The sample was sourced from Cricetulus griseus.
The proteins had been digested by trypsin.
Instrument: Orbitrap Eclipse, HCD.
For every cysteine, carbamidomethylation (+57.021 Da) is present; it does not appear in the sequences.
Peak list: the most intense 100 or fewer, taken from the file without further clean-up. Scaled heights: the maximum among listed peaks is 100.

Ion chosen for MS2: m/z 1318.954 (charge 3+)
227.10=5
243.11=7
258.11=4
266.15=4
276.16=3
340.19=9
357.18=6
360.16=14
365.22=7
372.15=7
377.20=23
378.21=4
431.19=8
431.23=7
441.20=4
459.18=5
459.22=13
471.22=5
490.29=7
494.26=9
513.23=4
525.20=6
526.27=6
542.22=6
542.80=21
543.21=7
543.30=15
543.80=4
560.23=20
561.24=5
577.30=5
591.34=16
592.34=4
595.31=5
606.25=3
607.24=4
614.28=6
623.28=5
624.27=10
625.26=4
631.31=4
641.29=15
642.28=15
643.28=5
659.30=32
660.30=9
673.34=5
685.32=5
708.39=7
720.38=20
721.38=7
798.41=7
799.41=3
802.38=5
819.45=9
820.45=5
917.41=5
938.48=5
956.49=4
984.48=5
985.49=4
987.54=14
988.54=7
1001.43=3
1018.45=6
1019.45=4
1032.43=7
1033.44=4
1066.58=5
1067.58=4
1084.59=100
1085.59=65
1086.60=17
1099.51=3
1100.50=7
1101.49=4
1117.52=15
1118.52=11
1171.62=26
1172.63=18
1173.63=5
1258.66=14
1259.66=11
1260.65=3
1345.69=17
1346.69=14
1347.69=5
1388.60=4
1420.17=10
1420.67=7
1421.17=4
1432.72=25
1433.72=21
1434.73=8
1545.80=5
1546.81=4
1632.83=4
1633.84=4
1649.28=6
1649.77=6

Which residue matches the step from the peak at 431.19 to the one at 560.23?
The gap amounts to 129.04; the matching residue is glutamate (E) at residue mass 129.04.

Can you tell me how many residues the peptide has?
36 residues long.

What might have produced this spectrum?
TSNQEVPFDVPELWFEDDSSSLSSSSPPAVETITEK, probability 0.99

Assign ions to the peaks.
276.16 y2+, 377.20 y3+, 490.29 y4+, 591.34 y5+, 720.38 y6+, 819.45 y7+, 987.54 y9+, 1084.59 y10+, 542.80 y10++, 1171.62 y11+, 1258.66 y12+, 1345.69 y13+, 1432.72 y14+, 1545.80 y15+, 1632.83 y16+, 431.19 b4+, 560.23 b5+, 659.30 b6+, 1018.45 b9+, 1117.52 b10+, 1066.58 y10-H2O+, 542.22 b5-H2O+, 543.21 b5-NH3+, 641.29 b6-H2O+, 642.28 b6-NH3+, 1001.43 b9-NH3+, 1099.51 b10-H2O+, 1100.50 b10-NH3+, 631.31 a6+, 227.10 internal PE, 243.11 internal NQ, 258.11 internal QE, 266.15 internal PPA, 340.19 internal PEL, 357.18 internal QEV, 360.16 internal PFD, 365.22 internal PPAV, 372.15 internal NQE, 441.20 internal DVPE, 459.18 internal SNQE, 459.22 internal VPFD, 471.22 internal NQEV, 494.26 internal PPAVE, 526.27 internal PELW, 595.31 internal PPAVET, 673.34 internal PELWF, 685.32 internal PFDVPE, 802.38 internal PELWFE, 378.21 y3+ isotope, 543.30 y10++ isotope, 543.80 y10++ 2nd isotope, 561.24 b5+ isotope, 592.34 y5+ isotope, 643.28 b6-NH3+ isotope, 660.30 b6+ isotope, 721.38 y6+ isotope, 820.45 y7+ isotope, 988.54 y9+ isotope, 1019.45 b9+ isotope, 1067.58 y10-H2O+ isotope, 1085.59 y10+ isotope, 1086.60 y10+ 2nd isotope, 1118.52 b10+ isotope, 1172.63 y11+ isotope, 1173.63 y11+ 2nd isotope, 1259.66 y12+ isotope, 1346.69 y13+ isotope, 1347.69 y13+ 2nd isotope, 1433.72 y14+ isotope, 1434.73 y14+ 2nd isotope, 1546.81 y15+ isotope, 1633.84 y16+ isotope